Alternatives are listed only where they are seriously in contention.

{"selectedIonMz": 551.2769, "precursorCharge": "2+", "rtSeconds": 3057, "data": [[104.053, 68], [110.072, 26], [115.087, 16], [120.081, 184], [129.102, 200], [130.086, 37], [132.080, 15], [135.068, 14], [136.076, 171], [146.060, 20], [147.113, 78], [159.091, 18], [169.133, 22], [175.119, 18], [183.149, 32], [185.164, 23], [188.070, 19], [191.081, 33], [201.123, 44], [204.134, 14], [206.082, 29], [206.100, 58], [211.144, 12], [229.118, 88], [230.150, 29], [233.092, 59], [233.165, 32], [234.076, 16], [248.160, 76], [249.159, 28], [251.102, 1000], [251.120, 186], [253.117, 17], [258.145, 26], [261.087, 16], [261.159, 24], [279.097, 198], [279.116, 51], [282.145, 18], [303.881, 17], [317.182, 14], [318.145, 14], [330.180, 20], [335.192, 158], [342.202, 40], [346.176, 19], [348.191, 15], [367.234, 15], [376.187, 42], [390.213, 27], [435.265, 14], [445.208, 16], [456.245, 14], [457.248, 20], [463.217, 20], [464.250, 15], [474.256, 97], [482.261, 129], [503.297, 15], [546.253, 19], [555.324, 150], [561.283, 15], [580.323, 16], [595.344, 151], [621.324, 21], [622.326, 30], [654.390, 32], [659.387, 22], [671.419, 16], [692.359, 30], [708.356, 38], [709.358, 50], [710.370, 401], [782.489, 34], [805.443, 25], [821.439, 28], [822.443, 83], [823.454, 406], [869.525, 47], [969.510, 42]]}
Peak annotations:
- y1 +K, 147.113
- y2 +T, 248.160
- y3 +S, 335.192
- y4 +F, 482.261
- y5 +L, 595.344
- y6 +N[Deamidated], 710.370
- y7 +I, 823.454
- b2 +DY, 279.097
- y1-H2O, 129.102
- y1-NH3, 130.086
- y2-H2O, 230.150
- y3-H2O, 317.182
- y4-H2O, 464.250
- y6-H2O, 692.359
- y7-H2O, 805.443
- b2-H2O, 261.087
- a2, 251.102
- int(IN[Deamidated]-CO), 201.123
- int(IN[Deamidated]), 229.118
- int(LF-CO), 233.165
- int(LF), 261.159
- int(LFS-H2O), 330.180
- int(IN[Deamidated]L), 342.202
- int(LFS), 348.191
- int(N[Deamidated]LF), 376.187
- int(N[Deamidated]LFS), 463.217
- F immonium, 120.081
- Y immonium, 136.076
Leading candidate: DYIN[Deamidated]LFSTK (prob. 99%)
Mods: deamidation on N4
Chemical formula: C51H76N10O17
Monoisotopic mass: 1100.5390 Da
Intensity explained: 68%
Bonds covered: 7 of 8
Source protein: LIM domain-binding protein 3 (LDB3, O75112)
Position in protein: 660-668
Measured neutral mass: 1100.539 Da
Order taken from the database: D1-Y2

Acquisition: The sample comes from Homo sapiens. Experimental condition: material: right atrium biopsy; clinical group: mitral valve regurgitation; fraction: 7. Digested with trypsin. The instrument was Q Exactive, and the fragmentation method was HCD.